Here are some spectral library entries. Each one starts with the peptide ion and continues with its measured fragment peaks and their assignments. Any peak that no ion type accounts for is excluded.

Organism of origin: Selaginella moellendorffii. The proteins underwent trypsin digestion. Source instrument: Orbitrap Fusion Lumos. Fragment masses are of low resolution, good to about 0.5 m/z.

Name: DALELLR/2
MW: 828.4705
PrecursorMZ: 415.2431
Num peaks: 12
159.12 12 a2
187.15 13 b2
300.24 20 b3
322.59 19 y5 2+
401.42 23 y3
406.06 100 p-H2O 2+
429.18 13 b4
530.45 65 y4
531.47 24 y4 iso1
542.42 12 b5
643.67 73 y5
644.54 37 y5 iso1
How sure: 0.95

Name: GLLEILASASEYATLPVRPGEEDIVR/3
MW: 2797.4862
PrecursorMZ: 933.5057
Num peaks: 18
634.15 67 y11 2+
690.56 30 y12 2+
710.65 17 b7 or b14 2+
741.14 15 y13 2+
776.75 13 y14 2+
797.65 14 b8
850.73 9 b9-H2O
858.41 15 y15 2+
868.72 15 b9
922.36 36 y16 2+
966.12 39 y17 2+
1001.88 70 y18 2+
1045.51 100 y19 2+
1075.93 11 b21-H2O 2+
1080.96 63 y20 2+
1137.43 57 y21 2+
1194.07 19 y22 2+
1258.59 14 y23 2+
How sure: 0.99

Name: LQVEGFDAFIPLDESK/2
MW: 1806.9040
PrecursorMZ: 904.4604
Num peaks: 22
688.52 100 y6
689.49 14 y6 iso1
789.66 8 b7
801.56 20 y7
802.62 6 y7 iso1
860.61 12 b8
948.77 19 y8
949.75 6 y8 iso1
1007.64 16 b9
1008.73 7 b9 iso1
1019.84 12 y9
1020.93 6 y9 iso1
1102.82 11 b10-H2O
1120.79 65 b10
1121.82 16 b10 iso1
1134.89 16 y10
1135.87 8 y10 iso1
1199.78 6 b11-H2O
1338.92 15 y12
1339.99 7 y12 iso1
1467.89 9 y13
1567.09 11 y14
How sure: 0.99